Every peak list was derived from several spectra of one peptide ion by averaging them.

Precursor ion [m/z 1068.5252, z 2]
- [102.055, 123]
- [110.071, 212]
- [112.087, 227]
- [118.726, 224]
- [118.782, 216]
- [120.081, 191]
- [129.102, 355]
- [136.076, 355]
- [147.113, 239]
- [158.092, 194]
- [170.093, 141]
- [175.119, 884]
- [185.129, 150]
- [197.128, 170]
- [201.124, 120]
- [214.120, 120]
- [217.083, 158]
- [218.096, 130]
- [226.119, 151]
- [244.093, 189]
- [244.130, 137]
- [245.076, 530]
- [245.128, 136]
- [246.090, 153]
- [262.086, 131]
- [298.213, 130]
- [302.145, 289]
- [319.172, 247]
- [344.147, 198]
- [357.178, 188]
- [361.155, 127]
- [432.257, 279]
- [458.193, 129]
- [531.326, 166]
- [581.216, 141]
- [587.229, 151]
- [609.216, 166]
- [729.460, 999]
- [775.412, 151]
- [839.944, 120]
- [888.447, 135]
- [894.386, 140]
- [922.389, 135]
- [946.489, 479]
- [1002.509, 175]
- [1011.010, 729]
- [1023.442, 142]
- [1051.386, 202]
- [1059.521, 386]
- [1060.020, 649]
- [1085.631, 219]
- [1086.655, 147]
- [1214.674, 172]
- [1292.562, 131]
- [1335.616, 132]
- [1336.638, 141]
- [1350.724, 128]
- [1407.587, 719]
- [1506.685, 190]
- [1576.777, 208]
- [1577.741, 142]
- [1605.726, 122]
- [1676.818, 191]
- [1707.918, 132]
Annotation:
- E immonium, 102.055
- R-NH3 immonium, 112.087
- y1-NH3, 158.092
- y1, 175.119
- int LA, 185.129
- int VN, 214.120
- a2, 217.083
- int GAD, 244.093
- b2, 245.076
- y2-NH3, 245.128
- int VVV, 298.213
- y3-NH3, 302.145
- y3, 319.172
- b3, 344.147
- int LGAD, 357.178
- y4, 432.257
- b4, 458.193
- y5, 531.326
- a5, 581.216
- b5, 609.216
- y7, 729.460
- y16(2+), 839.944
- y17-NH3(2+), 888.447
- a8, 894.386
- b8, 922.389
- y18(2+), 946.489
- y19-NH3(2+), 1002.509
- y19(2+), 1011.010
- precursor-H2O(2+), 1059.521
- precursor-NH3(2+), 1060.020
- y11, 1085.631
- y12, 1214.674
- b12, 1292.562
- b13, 1407.587
- a15, 1577.741
- b15, 1605.726
Leading candidate: DEVNELAEELGADVVVIGSR with a sodium ion in place of a proton (+21.982 Da); the site is not settled (99%)
From protein: Universal stress protein UP12 (uspG, P39177)
Organism: Escherichia coli

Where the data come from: Biological source: Escherichia coli. Fragmentation was carried out by HCD.